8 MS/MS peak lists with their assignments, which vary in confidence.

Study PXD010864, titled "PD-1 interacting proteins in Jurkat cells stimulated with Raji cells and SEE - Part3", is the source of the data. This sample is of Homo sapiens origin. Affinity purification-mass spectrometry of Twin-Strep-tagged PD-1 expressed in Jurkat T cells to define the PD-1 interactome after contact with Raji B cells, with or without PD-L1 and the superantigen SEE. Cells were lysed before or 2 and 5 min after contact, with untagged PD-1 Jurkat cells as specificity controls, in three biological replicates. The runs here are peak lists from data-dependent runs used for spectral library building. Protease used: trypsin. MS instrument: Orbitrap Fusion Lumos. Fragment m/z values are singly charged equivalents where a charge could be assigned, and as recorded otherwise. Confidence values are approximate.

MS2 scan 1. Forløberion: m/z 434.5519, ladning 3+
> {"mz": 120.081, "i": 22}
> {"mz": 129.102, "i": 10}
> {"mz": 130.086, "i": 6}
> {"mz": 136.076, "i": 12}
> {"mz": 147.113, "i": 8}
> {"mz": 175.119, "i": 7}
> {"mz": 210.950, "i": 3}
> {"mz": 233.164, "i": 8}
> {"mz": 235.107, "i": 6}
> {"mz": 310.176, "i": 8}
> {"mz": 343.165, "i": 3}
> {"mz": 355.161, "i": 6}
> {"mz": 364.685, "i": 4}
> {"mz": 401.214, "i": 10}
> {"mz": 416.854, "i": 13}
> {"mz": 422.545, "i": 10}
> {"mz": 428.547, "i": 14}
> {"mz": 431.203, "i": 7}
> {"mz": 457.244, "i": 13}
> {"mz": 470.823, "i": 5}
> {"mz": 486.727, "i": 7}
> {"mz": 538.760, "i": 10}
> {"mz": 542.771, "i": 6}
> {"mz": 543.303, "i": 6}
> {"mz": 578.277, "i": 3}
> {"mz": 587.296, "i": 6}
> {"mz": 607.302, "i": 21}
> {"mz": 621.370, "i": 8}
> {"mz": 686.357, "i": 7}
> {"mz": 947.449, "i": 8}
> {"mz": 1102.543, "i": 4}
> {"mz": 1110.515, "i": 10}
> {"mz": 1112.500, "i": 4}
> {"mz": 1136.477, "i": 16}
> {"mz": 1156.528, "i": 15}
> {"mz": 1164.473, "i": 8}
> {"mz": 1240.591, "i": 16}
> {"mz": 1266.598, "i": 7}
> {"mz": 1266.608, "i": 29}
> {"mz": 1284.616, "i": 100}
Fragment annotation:
m/z 147.113: y1
m/z 310.176: y2
m/z 431.203: y7++
m/z 1102.543: y9
m/z 587.296: y10++
m/z 129.102: y1-H2O
m/z 130.086: y1-NH3
m/z 542.771: y9-H2O++
m/z 428.547: precursor-H2O+++
m/z 136.076: immonium Y
Candidates:
- QALQDTLALYK + a calcium ion in place of two protons (+37.947 Da) (site open) (prob. 0.65)
- another sequence or form (prob. 0.35)

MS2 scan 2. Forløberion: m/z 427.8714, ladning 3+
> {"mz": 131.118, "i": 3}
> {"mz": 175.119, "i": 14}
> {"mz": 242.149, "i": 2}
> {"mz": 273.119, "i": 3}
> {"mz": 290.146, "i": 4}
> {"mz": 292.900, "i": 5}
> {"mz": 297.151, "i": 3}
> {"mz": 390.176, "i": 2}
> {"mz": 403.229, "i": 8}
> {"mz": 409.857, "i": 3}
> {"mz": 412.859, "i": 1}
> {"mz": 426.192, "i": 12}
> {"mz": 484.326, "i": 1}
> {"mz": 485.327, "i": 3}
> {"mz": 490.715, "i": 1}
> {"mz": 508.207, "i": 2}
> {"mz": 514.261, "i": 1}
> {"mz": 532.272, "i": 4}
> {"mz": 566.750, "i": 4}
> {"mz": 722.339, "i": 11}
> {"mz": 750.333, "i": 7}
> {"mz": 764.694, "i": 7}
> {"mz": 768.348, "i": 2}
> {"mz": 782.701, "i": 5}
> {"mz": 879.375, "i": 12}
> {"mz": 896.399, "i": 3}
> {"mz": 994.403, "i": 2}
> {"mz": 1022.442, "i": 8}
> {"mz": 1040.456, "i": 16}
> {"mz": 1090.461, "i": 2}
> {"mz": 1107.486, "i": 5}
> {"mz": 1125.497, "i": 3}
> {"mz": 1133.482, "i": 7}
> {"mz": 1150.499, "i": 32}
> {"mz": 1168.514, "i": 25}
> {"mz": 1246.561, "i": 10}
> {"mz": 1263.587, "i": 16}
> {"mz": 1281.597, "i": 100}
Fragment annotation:
m/z 175.119: y1
m/z 290.146: y2
m/z 403.229: y3
m/z 532.272: y4
m/z 1040.456: y8
m/z 1168.514: y9
m/z 390.176: y9+++
m/z 242.149: b2
m/z 750.333: b6
m/z 879.375: b7
m/z 1107.486: b9
m/z 273.119: y2-NH3
m/z 514.261: y4-H2O
m/z 1022.442: y8-H2O
m/z 1150.499: y9-H2O
m/z 1090.461: b9-NH3
m/z 722.339: a6
m/z 1281.597: precursor
Candidates:
- IQLVEEELDR and a calcium ion in place of two protons (+37.947 Da), position not fixed by the fragments (prob. 0.90)

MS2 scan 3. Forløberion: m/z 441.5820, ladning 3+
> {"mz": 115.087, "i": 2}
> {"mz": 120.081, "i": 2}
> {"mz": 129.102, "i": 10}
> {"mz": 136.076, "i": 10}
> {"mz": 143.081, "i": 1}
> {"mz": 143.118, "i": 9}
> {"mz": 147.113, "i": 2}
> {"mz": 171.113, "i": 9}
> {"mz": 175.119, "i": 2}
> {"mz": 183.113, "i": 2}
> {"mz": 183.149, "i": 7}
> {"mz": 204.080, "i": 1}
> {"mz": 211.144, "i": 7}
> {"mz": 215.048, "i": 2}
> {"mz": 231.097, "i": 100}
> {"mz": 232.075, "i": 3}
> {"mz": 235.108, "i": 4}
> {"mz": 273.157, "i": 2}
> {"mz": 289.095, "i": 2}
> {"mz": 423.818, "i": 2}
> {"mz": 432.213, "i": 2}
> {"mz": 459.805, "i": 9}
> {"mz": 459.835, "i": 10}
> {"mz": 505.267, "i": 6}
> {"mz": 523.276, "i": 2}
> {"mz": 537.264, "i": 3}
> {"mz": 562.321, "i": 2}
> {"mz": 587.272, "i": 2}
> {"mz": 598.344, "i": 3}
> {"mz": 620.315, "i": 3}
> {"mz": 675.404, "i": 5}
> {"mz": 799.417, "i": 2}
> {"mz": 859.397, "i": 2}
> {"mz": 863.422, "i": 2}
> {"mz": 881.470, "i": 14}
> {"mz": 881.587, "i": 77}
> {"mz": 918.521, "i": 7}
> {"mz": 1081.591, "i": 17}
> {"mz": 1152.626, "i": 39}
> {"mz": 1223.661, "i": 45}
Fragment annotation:
m/z 147.113: y1
m/z 562.321: y4
m/z 675.404: y5
m/z 918.521: y7
m/z 1081.591: y8
m/z 1152.626: y9
m/z 1223.661: y10
m/z 171.113: b2
m/z 129.102: y1-H2O
m/z 143.118: a2
m/z 136.076: immonium Y
Candidates:
- VAAYDKLEK(+57.02)TK (prob. 0.40)
- VAAYDKLE(+57.02)KTK (prob. 0.30)
- another sequence or form (prob. 0.30)

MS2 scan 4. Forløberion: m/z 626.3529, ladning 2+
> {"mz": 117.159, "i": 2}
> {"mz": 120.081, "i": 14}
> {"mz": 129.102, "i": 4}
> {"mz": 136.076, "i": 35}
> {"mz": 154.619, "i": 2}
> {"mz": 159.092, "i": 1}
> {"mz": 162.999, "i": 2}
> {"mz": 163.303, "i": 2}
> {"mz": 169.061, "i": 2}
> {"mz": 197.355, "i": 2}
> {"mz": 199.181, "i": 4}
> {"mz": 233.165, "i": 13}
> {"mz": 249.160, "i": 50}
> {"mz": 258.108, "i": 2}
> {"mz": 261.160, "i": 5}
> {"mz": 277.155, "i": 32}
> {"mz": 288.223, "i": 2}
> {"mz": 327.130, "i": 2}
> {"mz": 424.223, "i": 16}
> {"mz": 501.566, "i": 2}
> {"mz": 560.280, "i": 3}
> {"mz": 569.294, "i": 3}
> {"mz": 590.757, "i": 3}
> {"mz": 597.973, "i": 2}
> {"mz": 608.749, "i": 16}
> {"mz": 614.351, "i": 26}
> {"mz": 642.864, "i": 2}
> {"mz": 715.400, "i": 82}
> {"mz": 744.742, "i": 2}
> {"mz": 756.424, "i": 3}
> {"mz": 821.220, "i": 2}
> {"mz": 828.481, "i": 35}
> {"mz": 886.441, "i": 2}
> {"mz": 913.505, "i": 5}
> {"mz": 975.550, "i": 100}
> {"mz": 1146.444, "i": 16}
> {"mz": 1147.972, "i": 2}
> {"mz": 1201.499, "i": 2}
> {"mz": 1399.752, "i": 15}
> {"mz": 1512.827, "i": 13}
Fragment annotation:
m/z 614.351: y6
m/z 715.400: y7
m/z 828.481: y8
m/z 975.550: y9
m/z 277.155: b2
m/z 424.223: b3
m/z 129.102: y1-H2O
m/z 249.160: a2
m/z 233.165: LF-CO internal
m/z 261.160: LF internal
m/z 120.081: immonium F
m/z 136.076: immonium Y
Candidates:
- YLFITGPDVVK (prob. 0.85)
- another sequence or form (prob. 0.15)
From protein: Propionyl-CoA carboxylase beta chain, mitochondrial (PCCB, P05166) | Cleavage: one end was not made by the enzyme | Order not fixed by the main ion series: Y1-L2, G6-K11

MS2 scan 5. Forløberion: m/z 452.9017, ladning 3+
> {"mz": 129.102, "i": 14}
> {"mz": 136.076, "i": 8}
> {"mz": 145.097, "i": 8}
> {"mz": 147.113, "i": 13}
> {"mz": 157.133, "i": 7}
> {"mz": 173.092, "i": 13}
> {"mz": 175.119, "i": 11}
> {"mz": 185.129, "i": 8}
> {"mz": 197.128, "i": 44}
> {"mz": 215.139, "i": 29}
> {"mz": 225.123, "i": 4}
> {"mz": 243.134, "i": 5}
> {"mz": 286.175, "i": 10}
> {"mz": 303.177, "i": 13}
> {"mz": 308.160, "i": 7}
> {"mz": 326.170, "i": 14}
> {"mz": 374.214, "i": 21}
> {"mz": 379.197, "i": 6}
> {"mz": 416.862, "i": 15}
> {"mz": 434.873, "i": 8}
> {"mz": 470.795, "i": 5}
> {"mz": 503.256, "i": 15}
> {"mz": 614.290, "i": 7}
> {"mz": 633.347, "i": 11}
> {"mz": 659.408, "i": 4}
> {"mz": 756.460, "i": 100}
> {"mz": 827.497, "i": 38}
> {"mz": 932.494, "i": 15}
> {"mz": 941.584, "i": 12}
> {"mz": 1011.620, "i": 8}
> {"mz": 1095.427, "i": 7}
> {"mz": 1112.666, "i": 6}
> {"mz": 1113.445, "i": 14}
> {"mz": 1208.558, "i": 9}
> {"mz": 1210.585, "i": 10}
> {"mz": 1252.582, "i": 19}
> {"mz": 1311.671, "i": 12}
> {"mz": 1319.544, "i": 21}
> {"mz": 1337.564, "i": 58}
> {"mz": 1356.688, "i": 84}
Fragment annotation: nothing assigned
Candidates: not identified

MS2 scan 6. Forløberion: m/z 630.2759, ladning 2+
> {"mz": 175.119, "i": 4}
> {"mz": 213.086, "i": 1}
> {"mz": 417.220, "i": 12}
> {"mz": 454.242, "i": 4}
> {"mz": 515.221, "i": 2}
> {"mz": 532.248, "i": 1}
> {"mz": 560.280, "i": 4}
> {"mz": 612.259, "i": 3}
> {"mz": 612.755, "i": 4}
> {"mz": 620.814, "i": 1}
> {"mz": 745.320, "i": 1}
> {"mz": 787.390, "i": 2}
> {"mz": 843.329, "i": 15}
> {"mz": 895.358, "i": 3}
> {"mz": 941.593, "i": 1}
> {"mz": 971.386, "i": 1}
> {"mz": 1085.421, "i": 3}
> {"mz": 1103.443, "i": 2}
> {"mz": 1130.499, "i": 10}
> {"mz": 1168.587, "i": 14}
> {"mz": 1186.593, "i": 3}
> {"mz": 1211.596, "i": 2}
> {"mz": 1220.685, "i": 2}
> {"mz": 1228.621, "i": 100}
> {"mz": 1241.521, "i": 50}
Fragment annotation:
m/z 175.119: y1
m/z 417.220: y3
m/z 532.248: y4
m/z 843.329: b7
m/z 971.386: b8
m/z 1085.421: b9
m/z 515.221: y4-NH3
Candidates:
- EAFNMIDQNR, carrying a sodium ion in place of a proton (+21.982 Da) at an undetermined site (prob. 0.40)
- another sequence or form (prob. 0.60)

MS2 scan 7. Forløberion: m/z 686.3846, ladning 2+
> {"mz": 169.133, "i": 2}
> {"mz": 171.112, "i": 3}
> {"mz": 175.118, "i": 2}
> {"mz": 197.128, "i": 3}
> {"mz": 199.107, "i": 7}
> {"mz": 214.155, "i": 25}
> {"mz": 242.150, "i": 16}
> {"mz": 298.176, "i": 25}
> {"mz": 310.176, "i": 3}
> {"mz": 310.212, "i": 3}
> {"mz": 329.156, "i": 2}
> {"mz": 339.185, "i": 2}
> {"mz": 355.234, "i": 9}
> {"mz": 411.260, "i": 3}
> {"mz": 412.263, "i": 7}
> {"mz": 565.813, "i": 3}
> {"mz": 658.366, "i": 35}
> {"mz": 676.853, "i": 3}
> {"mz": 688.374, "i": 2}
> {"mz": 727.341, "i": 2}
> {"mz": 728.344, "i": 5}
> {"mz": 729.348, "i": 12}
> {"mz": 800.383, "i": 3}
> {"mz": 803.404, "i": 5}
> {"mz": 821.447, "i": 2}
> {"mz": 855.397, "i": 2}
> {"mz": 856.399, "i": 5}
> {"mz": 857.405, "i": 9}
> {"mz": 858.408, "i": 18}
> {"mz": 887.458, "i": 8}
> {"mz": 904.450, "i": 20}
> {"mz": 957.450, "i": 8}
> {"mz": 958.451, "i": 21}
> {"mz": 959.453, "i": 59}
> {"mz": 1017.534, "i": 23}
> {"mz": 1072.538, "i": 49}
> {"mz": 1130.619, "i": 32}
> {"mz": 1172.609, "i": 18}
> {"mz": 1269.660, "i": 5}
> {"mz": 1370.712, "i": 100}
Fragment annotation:
m/z 310.176: y2
m/z 688.374: y5
m/z 803.404: y6
m/z 904.450: y7
m/z 1017.534: y8
m/z 1130.619: y9
m/z 565.813: y9++
m/z 242.150: b2
m/z 355.234: b3
m/z 214.155: a2
Candidates:
- (+57.02)-ALLLTDQHLYK (prob. 0.60)
- another sequence or form (prob. 0.40)

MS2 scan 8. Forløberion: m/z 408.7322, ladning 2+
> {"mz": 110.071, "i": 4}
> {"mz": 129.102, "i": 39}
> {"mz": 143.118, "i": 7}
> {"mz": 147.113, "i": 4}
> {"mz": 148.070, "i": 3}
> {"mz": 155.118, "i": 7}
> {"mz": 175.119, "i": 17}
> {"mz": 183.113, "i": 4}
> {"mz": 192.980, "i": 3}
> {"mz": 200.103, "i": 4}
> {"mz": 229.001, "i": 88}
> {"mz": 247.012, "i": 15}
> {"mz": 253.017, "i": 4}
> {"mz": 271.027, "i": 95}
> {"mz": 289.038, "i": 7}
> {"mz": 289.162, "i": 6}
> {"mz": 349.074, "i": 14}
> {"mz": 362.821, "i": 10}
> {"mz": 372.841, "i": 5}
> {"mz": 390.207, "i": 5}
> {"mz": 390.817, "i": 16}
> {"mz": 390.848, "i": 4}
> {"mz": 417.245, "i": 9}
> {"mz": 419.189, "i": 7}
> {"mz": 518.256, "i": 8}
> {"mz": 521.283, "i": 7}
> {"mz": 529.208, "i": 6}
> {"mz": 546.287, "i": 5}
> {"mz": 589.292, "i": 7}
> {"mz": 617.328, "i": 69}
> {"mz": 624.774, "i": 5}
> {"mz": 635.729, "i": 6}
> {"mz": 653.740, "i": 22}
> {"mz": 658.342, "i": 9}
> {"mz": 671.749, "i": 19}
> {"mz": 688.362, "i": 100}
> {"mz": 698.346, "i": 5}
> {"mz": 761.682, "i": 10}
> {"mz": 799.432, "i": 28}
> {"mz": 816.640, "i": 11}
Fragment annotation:
m/z 175.119: y1
m/z 417.245: y3
m/z 546.287: y4
m/z 617.328: y5
m/z 688.362: y6
m/z 183.113: b2-NH3
Candidates:
- KAAELER (prob. 0.90)
Order not fixed by the main ion series: L5-E6